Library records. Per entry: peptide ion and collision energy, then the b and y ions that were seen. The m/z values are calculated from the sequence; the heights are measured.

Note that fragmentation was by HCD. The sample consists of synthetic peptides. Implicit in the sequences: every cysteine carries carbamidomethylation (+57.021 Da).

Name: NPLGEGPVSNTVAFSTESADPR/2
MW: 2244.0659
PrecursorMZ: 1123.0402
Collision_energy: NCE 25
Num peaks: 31
175.12 49 y1
212.10 64 b2
272.17 999 y2
325.19 113 b3
382.21 95 b4
511.25 157 b5
545.27 61 y5
568.27 109 b6
674.31 33 y6
764.39 140 b8
851.43 45 b9
862.39 141 y8
960.95 33 y19^2
965.47 37 b10
1009.46 124 y9
1017.49 63 y20^2
1066.02 167 y21^2
1066.52 186 b11
1080.50 180 y10
1165.58 55 b12
1179.56 45 y11
1236.62 30 b13
1280.61 51 y12
1383.69 47 b14
1394.65 52 y13
1481.69 117 y14
1677.81 131 y16
1734.83 134 y17
1858.88 30 b19
1920.89 48 y19
1973.91 149 b20

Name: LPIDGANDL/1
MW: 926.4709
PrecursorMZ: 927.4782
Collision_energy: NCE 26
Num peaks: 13
211.14 220 b2
324.23 101 b3
361.17 78 y3
432.21 37 y4
439.26 535 b4
489.23 50 y5
496.28 154 b5
567.31 536 b6
604.26 353 y6
681.36 428 b7
717.34 106 y7
796.38 999 b8
814.39 795 y8

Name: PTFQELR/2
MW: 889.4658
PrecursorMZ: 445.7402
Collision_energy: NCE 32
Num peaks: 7
175.12 280 y1
199.11 275 b2
288.20 208 y2
417.25 139 y3
545.30 273 y4
692.37 788 y5
793.42 999 y6

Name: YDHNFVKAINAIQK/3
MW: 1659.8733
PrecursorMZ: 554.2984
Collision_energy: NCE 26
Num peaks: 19
147.11 633 y1
275.17 213 y2
279.10 210 b2
416.16 213 b3
443.28 203 y8^2
488.24 524 b8^2
544.78 147 b9^2
573.34 641 y5
623.37 431 y11^2
637.32 478 b11^2
677.27 354 b5
686.42 558 y6
691.90 999 y12^2
693.86 133 b12^2
749.41 597 y13^2
757.46 801 y7
757.89 346 b13^2
776.34 934 b6
885.55 205 y8

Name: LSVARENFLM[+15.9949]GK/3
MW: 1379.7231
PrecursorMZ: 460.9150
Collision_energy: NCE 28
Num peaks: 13
147.11 23 y1
201.12 107 b2
204.13 54 y2
351.17 37 y3
464.25 27 y4
505.76 22 y8^2
541.28 228 y9^2
590.81 621 y10^2
611.32 16 y5
634.33 999 y11^2
725.37 12 y6
770.42 5 b7
917.48 29 b8

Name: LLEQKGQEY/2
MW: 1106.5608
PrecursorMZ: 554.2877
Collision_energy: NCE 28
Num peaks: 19
182.08 460 y1
227.18 999 b2
311.12 81 y2
356.22 113 b3
399.23 30 b7^2
439.18 11 y3
441.20 47 y7^2
463.75 107 b8^2
484.28 49 b4
496.20 20 y4
497.75 145 y8^2
612.37 21 b5
624.30 205 y5
669.39 23 b6
752.36 203 y6
797.45 103 b7
881.40 909 y7
926.49 129 b8
994.48 212 y8

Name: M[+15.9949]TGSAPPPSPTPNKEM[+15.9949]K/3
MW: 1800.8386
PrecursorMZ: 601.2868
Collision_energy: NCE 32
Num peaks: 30
147.11 19 y1
249.09 317 b2
294.15 67 y2
306.11 37 b3
381.69 98 y6^2
393.14 44 b4
423.19 21 y3
432.22 14 y7^2
464.18 163 b5
480.74 148 y8^2
524.26 9 y9^2
551.29 18 y4
561.23 118 b6
572.79 86 y10^2
621.31 408 y11^2
658.29 31 b7
665.33 14 y5
669.84 999 y12^2
705.36 89 y13^2
748.87 43 y14^2
762.38 268 y6
777.39 140 y15^2
827.91 42 y16^2
842.37 20 b9
863.43 28 y7
960.48 225 y8
1047.51 82 y9
1144.57 158 y10
1241.62 94 y11
1338.67 8 y12

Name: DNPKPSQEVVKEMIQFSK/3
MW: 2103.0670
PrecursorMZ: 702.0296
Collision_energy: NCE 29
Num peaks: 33
147.11 185 y1
230.08 187 b2
234.14 120 y2
327.13 22 b3
381.21 110 y3
448.71 73 b8^2
455.22 19 b4
498.24 27 b9^2
505.77 124 y8^2
509.27 63 y4
555.30 68 y9^2
604.84 33 y10^2
622.36 55 y5
669.36 43 y11^2
676.35 70 b12^2
733.39 28 y12^2
741.87 40 b13^2
753.40 87 y6
767.37 30 b7
776.91 44 y13^2
798.41 29 b14^2
825.43 999 y14^2
862.44 29 b15^2
882.44 175 y7
889.48 75 y15^2
896.41 117 b8
938.01 164 y16^2
979.49 26 b17^2
995.48 67 b9
1010.53 138 y8
1094.55 51 b10
1109.60 75 y9
1208.67 16 y10

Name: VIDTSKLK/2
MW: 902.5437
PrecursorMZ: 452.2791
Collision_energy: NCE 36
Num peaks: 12
147.11 142 y1
213.16 166 b2
260.20 174 y2
288.69 6 y5^2
328.19 35 b3
346.20 6 y6^2
388.29 133 y3
402.74 25 y7^2
475.32 176 y4
576.37 387 y5
691.40 999 y6
804.48 243 y7

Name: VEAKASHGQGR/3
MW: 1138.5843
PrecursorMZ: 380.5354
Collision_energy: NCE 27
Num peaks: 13
175.12 43 y1
229.12 248 b2
232.14 44 y2
277.64 112 y5^2
321.16 93 y6^2
356.68 298 y7^2
417.22 550 y4
420.73 334 y8^2
456.24 999 y9^2
520.77 445 y10^2
554.28 205 y5
641.31 310 y6
712.35 525 y7

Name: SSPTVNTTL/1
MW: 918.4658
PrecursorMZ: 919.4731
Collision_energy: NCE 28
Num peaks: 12
233.15 101 y2
272.12 17 b3
334.20 46 y3
373.17 186 b4
448.24 145 y4
472.24 253 b5
547.31 67 y5
586.28 174 b6
687.33 236 b7
745.41 999 y7
788.38 97 b8
832.44 15 y8

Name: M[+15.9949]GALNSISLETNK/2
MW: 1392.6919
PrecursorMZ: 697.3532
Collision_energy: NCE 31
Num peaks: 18
147.11 76 y1
205.06 885 b2
261.16 145 y2
276.10 999 b3
362.20 318 y3
389.19 114 b4
491.25 274 y4
503.23 61 b5
590.26 55 b6
604.33 168 y5
691.36 616 y6
703.34 13 b7
804.45 284 y7
891.48 459 y8
1005.52 691 y9
1118.61 498 y10
1189.64 111 y11
1246.66 80 y12

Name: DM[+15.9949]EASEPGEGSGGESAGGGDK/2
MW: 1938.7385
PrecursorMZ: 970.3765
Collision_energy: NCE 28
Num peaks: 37
147.11 8 y1
262.14 6 y2
263.07 132 b2
319.16 12 y3
376.18 23 y4
392.11 213 b3
433.20 73 y5
463.15 358 b4
504.24 31 y6
550.18 83 b5
591.27 60 y7
631.27 89 y15^2
679.22 160 b6
695.79 11 y16^2
720.32 13 y8
739.31 3 y17^2
774.82 4 y18^2
776.28 3 b7
777.34 27 y9
833.30 8 b8
834.36 65 y10
839.35 25 y19^2
912.86 6 y20^2
921.39 36 y11
962.34 39 b9
978.41 161 y12
1019.36 6 b10
1106.39 13 b11
1107.45 27 y13
1164.48 39 y14
1261.53 999 y15
1349.48 6 b14
1390.57 60 y16
1477.60 82 y17
1507.55 3 b16
1548.64 23 y18
1677.68 7 y19

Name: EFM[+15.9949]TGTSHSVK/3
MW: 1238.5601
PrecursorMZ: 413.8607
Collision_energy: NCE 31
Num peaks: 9
147.11 999 y1
329.68 355 y6^2
333.21 317 y3
358.19 982 y7^2
408.71 969 y8^2
470.27 442 y4
557.30 709 y5
658.35 325 y6
715.37 833 y7